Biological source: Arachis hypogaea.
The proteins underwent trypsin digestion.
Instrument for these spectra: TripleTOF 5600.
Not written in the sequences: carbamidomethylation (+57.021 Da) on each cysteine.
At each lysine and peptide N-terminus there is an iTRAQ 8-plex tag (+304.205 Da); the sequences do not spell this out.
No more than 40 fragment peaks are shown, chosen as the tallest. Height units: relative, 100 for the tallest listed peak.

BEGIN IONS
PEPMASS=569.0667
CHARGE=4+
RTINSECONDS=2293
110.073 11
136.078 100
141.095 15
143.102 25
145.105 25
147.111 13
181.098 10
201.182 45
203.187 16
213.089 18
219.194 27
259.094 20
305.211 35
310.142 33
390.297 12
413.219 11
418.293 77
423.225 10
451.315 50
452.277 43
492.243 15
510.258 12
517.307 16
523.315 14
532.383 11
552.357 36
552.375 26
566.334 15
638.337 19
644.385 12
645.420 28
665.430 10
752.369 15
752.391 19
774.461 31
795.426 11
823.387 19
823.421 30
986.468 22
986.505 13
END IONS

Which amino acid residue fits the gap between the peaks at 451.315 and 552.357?
A difference of 101.042 is observed; it matches threonine (T), residue mass 101.048.

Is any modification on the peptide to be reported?
Yes. Modification list: deamidation on N3.

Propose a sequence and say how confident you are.
1) FAN[+0.9840]GGAYPPDLSLITK - 99%

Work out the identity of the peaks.
136.078 imm. Y, 305.211 tag ion, 451.315 y1+, 452.277 b1+, 523.315 b2+, 552.357 y2+, 638.337 b3+, 644.385 y9++, 752.391 b5+, 795.426 a6+, 823.421 b6+, 986.505 b7+

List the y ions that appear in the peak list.
y1, y2 and y9.

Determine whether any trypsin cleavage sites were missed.
Zero.